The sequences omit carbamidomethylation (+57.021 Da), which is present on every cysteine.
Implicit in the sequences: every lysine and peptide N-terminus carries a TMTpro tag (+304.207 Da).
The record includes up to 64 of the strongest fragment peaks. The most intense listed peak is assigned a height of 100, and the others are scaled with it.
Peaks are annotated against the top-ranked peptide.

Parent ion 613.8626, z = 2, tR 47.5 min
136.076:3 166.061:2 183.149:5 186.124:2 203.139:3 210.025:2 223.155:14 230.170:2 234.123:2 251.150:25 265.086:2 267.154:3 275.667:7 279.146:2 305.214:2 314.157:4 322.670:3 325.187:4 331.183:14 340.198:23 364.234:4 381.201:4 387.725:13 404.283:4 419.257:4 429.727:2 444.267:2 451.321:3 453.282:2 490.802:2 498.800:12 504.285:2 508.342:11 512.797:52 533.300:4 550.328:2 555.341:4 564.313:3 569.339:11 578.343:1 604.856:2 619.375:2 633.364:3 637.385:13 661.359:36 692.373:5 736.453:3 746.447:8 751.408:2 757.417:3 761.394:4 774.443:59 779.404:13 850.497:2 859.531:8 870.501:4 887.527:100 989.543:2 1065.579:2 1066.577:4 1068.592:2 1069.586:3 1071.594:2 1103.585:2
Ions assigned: b5+ 887.527 | b4+ 774.443 | b6++ 512.797 | b3+ 661.359 | internal LH 251.150 | y3+ 340.198 | internal LH-CO 223.155 | b7++ 569.339 | a5+ 859.531 | a4+ 746.447 | internal LLH 364.234 | b2+ 533.300 | b1+ 419.257 | b5-NH3+ 870.501 | a3+ 633.364 | y2+ 203.139 | b4-NH3+ 757.417 | y4+ 453.282 | tag ion 305.214 | precursor-H2O++ 604.856 | b6-NH3++ 504.285
Matches:
- NNQLLHLA (prob. 99%)
Monoisotopic mass: 1225.7104 Da; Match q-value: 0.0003; Precursor neutral mass: 1225.711 Da; Termini: one end was not made by the enzyme

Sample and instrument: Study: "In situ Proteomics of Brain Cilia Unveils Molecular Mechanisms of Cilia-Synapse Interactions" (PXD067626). Derived from Mus musculus. Sample conditions: extract: streptavidin-enriched biotinylated proteins; fraction: fraction 6. Digestion: trypsin. Ion dissociation was performed by HCD.